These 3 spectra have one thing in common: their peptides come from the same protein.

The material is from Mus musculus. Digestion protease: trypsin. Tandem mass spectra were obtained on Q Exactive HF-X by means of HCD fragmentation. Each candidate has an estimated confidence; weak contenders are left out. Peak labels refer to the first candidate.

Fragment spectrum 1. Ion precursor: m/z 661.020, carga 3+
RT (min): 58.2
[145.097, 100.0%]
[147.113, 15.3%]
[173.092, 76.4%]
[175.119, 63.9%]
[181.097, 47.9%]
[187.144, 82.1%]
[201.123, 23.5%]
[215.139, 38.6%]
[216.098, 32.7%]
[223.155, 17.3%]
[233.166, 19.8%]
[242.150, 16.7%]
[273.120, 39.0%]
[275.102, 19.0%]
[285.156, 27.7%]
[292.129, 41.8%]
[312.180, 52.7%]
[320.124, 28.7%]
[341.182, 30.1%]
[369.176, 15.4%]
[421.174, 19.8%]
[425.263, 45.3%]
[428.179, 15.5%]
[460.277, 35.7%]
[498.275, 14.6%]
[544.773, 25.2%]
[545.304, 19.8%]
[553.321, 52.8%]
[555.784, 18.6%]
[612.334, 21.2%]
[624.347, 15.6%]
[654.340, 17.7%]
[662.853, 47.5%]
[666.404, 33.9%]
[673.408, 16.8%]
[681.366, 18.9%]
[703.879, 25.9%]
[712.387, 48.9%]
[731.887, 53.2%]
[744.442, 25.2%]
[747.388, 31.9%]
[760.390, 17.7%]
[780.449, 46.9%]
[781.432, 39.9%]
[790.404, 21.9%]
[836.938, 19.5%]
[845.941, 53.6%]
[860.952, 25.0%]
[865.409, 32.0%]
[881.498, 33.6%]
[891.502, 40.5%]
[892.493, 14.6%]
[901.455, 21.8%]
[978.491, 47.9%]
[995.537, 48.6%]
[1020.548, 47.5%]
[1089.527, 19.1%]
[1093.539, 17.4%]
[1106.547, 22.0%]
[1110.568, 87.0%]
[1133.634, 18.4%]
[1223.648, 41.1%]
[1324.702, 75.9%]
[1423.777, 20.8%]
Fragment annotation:
175.119 y(1)
312.180 y(2)
425.263 y(3)
553.321 y(4)
666.404 y(5)
780.449 y(6)
881.498 y(7)
995.537 y(8)
498.275 y(8)^2
1110.568 y(9)
555.784 y(9)^2
1223.648 y(10)
612.334 y(10)^2
1324.702 y(11)
662.853 y(11)^2
1423.777 y(12)
712.387 y(12)^2
173.092 b(2)
1093.539 y(9)-NH3
654.340 y(11)-NH3^2
703.879 y(12)-NH3^2
845.941 y(15)-NH3^2
428.179 b(5)-NH3
145.097 a(2)
187.144 int TL-CO
201.123 int VT
215.139 int TL
216.098 int TN
242.150 int LQ
273.120 int TNG
285.156 int NGL
Sequence: TATNGLVTLDNTNLQIHR
P(correct): 99%
Not ruled out: none
Looks chimeric with: YQEVTNNLEFAKELQR [z=3] - b(2) 292.129, b(3) 421.174, y(4) 545.304, y(6) 744.442, y(7) 891.502, y(8) 1020.548, y(9) 1133.634

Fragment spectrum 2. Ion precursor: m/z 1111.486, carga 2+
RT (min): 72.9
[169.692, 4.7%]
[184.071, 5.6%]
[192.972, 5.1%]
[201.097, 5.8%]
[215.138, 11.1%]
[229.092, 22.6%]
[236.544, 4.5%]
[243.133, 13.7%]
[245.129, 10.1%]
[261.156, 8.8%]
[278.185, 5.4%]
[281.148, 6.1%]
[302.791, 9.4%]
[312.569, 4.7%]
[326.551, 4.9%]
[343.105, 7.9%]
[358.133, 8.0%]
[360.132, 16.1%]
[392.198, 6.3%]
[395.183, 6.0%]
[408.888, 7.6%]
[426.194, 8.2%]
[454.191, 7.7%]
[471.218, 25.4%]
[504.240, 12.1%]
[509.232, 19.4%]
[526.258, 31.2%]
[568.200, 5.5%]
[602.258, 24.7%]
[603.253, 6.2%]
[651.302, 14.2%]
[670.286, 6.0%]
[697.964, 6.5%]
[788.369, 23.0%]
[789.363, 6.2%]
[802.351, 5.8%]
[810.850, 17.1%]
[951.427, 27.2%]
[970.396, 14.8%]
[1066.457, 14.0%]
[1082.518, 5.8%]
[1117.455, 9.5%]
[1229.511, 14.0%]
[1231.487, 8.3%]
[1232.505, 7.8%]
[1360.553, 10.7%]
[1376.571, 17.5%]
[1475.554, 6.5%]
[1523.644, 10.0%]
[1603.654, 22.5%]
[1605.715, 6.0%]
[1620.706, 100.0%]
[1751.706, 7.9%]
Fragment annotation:
261.156 y(2)
504.240 y(4)
651.302 y(5)
788.369 y(6)
951.427 y(7)
1066.457 y(8)
1229.511 y(9)
1376.571 y(10)
1523.644 y(11)
1620.706 y(12)
810.850 y(12)^2
243.133 b(2)
471.218 b(4)
602.258 b(5)
1603.654 y(12)-NH3
802.351 y(12)-NH3^2
454.191 b(4)-NH3
215.138 a(2)
201.097 int NN-CO
229.092 int NN
245.129 int PF
358.133 int ENN
360.132 int NNM
392.198 int PFF
670.286 int PFFYD
Sequence: LENNMPFFYDYHFNENK
P(correct): 99%
Not ruled out: none

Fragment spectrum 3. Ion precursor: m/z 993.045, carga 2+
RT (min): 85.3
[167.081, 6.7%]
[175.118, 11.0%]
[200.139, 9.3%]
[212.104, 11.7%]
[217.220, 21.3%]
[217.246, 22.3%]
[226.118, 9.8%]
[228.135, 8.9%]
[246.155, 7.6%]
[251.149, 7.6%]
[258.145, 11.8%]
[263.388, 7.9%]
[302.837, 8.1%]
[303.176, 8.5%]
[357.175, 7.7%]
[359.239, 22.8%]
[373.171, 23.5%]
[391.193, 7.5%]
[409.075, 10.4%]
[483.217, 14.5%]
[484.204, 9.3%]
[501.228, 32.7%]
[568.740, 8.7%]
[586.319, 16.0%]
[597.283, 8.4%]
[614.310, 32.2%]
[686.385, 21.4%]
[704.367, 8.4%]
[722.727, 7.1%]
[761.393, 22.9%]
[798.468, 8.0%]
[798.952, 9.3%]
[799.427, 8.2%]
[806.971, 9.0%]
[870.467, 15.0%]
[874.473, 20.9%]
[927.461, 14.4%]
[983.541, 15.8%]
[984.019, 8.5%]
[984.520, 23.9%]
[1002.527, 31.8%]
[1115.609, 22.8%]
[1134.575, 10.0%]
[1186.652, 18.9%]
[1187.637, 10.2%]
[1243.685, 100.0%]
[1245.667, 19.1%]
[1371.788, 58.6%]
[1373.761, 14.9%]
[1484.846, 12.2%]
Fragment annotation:
175.118 y(1)
246.155 y(2)
359.239 y(3)
704.367 y(6)
761.393 y(7)
874.473 y(8)
1002.527 y(9)
1115.609 y(10)
1186.652 y(11)
1243.685 y(12)
1371.788 y(13)
686.385 y(13)^2
1484.846 y(14)
806.971 y(15)^2
258.145 b(3)
373.171 b(4)
501.228 b(5)
614.310 b(6)
799.427 b(8)
870.467 b(9)
983.541 b(10)
483.217 b(5)-H2O
484.204 b(5)-NH3
597.283 b(6)-NH3
586.319 a(6)
984.019 parent-H2O^2
984.520 parent-NH3^2
357.175 int LDQ
Sequence: SGLDQIKGALQLGMVDIAR
P(correct): 99%
Not ruled out: none

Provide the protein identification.
HECT domain E3 ubiquitin protein ligase 4 (Hectd4, E9Q2E4).